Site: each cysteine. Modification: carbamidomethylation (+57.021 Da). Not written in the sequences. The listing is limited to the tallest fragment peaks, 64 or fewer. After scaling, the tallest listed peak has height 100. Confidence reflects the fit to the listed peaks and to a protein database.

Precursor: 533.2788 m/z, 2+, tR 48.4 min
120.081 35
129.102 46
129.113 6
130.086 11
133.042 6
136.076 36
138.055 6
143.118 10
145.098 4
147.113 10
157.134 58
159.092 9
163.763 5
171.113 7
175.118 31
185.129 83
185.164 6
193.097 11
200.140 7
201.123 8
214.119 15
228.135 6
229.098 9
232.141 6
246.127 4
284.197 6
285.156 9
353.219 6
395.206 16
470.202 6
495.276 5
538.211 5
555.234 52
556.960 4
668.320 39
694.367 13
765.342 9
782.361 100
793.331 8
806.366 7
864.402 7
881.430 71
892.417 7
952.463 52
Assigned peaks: 129.113 immonium R, 133.042 immonium C(cam), 136.076 immonium Y, 143.118 int. AV-28, 157.134 a2, 171.113 int. AV, 175.118 y1, 185.129 b2, 200.140 int. NI-28, 214.119 int. VN, 228.135 int. NI, 232.141 y2, 284.197 b3, 285.156 int. AVN, 395.206 y3, 538.211 y4-17, 555.234 y4, 668.320 y5, 765.342 y6-17, 782.361 y6, 864.402 y7-17, 881.430 y7, 952.463 y8
Best hit: LAVNICYGR
Reliability: 0.99
Modifications: only the fixed ones | Elemental formula: C46H76N14O13S | Monoisotopic mass: 1064.5437 Da | Precursor mass error: -0.6 ppm | Explained intensity: 74% | Bond coverage: 8 of 8 | Measured neutral mass: 1064.543 Da

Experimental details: Proteins were proteolysed with trypsin. The mass spectrometer was Q Exactive HF.